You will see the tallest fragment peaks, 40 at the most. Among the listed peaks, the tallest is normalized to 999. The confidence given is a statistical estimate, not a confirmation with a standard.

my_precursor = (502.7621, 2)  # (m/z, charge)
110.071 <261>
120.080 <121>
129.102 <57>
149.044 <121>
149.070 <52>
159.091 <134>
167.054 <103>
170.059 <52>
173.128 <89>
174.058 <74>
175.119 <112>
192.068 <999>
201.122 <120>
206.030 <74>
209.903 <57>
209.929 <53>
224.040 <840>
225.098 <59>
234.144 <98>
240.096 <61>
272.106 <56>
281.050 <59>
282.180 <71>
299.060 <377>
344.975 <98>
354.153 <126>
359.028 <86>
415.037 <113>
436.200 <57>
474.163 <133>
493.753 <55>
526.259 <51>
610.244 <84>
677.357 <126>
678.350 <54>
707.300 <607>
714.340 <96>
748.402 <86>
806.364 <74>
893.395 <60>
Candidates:
- QQAPLYER (high)
Formula: C44H69N13O14; Explained intensity: 7%; Bonds covered: 3 of 7
Peak annotations: 175.119 y1; 240.096 b2-NH3; 493.753 precursor-H2O(2+); 677.357 y5; 748.402 y6

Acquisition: The digest was prepared with trypsin. The mass spectrometer used for acquisition was Q Exactive HF.